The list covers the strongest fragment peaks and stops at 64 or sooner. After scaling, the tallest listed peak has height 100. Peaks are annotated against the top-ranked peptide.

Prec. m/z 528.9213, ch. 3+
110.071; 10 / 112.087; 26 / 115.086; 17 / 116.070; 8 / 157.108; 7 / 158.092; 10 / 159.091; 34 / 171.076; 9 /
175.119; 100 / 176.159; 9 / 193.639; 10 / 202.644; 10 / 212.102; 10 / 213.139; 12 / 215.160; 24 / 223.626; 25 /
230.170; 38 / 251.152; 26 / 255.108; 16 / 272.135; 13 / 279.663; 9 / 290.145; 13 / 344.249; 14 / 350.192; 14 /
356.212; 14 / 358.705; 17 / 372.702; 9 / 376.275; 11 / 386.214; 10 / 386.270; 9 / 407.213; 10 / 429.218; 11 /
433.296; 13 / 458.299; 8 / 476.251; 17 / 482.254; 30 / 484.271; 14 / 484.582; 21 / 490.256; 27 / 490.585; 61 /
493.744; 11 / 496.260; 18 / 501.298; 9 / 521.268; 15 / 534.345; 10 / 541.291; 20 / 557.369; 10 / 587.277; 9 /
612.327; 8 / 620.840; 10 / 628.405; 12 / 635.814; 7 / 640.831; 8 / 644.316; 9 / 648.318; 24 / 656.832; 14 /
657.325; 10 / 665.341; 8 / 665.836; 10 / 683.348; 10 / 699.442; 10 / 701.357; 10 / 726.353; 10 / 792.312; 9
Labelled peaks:
175.119 → y1 +R
290.145 → y2 +D
223.626 → y3++ +R
386.270 → b1 +(tmt)-R
193.639 → b1++
501.298 → b2 +D
251.152 → b2++
279.663 → b3++ +G
372.702 → b4++ +W
157.108 → y1-H2O
158.092 → y1-NH3
272.135 → y2-H2O
429.218 → y3-NH3
657.325 → y5-NH3
493.744 → y8-H3PO4++
484.271 → b2-NH3
541.291 → b3-NH3
407.213 → b5-H3PO4++
521.268 → b7-H3PO4++
656.832 → b9-H3PO4++
496.260 → precursor-H3PO4+++
112.087 → immonium R-NH3
159.091 → immonium W
230.170 → intact tag
Best hit: (tmt)-RDGWS(ph)LDRDR
Probability: 0.99
Calculated monoisotopic mass: 1583.7409 Da | Error: +0.8 ppm | Share of listed intensity explained: 45% | Source protein: RNA-binding protein 15 (RBM15, Q96T37) | Residues: 618-627 | Neutral mass: 1583.742 Da

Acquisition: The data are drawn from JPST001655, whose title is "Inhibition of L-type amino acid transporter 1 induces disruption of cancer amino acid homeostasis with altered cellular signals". The sample was obtained from Homo sapiens. Conditions of this sample: material: biliary tract cancer cells; strain: KKU-055; time: 30 min; extract: Fe(III)-IMAC phosphopeptide enrichment. enzyme=trypsin. Data acquired on Q Exactive.